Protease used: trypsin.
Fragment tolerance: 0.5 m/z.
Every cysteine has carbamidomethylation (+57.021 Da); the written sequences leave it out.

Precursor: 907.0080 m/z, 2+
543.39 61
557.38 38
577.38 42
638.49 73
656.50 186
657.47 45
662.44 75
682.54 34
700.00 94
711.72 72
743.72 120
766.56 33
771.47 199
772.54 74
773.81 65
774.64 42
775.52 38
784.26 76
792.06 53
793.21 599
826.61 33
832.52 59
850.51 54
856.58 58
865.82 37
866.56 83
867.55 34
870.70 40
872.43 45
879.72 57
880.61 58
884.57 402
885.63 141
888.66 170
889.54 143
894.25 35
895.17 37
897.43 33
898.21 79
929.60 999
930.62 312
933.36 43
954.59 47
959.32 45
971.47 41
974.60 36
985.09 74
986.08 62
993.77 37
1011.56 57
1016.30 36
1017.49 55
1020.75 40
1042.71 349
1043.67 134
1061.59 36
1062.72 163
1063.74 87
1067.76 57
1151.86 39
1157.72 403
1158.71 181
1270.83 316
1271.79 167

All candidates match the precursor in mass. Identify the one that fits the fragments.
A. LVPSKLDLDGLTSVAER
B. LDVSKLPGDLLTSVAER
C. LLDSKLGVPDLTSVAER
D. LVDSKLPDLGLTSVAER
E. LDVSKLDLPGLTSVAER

The peptide is LDVSKLDLPGLTSVAER (E).

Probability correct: 0.99
Peaks accounted for:
y9	929.60
y15++	793.21
y11	1157.72
b8	884.57
y10	1042.71
y12	1270.83
y9 13C	930.62
b7	771.47
b6	656.50
y11 13C	1158.71
y12 13C	1271.79
b8 13C	885.63
y10 13C	1043.67
y14++	743.72
y13++	700.00
b8-H2O	866.56
y6	662.44
b7 13C	772.54
b6-H2O	638.49
y8	832.52
a8	856.58
y16++	850.51
b6 13C	657.47
b10-H2O	1020.75
b11	1151.86
y7	775.52